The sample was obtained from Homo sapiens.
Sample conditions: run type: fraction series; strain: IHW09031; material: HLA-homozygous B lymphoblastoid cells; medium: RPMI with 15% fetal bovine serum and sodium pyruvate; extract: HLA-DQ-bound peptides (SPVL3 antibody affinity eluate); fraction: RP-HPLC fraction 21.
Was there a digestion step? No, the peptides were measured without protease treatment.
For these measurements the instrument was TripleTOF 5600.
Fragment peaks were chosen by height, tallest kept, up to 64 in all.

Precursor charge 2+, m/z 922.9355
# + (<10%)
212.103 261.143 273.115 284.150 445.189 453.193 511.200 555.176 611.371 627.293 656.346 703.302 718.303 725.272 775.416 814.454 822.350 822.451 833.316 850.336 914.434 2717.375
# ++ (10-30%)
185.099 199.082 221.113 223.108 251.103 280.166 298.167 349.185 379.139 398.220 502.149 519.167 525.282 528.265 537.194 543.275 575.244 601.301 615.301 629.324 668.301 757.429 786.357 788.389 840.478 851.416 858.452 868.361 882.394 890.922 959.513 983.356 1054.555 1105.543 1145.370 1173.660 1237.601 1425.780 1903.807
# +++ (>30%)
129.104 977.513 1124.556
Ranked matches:
  SYGNDALM(ox)PSLTETKTT (90%)
Chemical formula: C77H125N19O31S
Calculated mass: 1843.8510 Da
Precursor mass error: +3.0 ppm
Matched intensity: 32%
Backbone bonds with an ion: 5 of 16
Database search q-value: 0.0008
Protein: Amyloid-beta precursor protein (APP, P05067)
Protein positions: 587-603
Organism: Homo sapiens
Precursor neutral mass: 1843.856 Da
Peak assignments: 221.113 = y2, 223.108 = a2, 251.103 = b2, 528.265 = internal-PSLTE, 537.194 = b5, 703.302 = b7-H2O, 775.416 = y7-H2O, 850.336 = b8-H2O, 868.361 = b8, 890.922 = p-CH4SO²⁺, 959.513 = y9-H2O, 977.513 = y9, 1124.556 = y10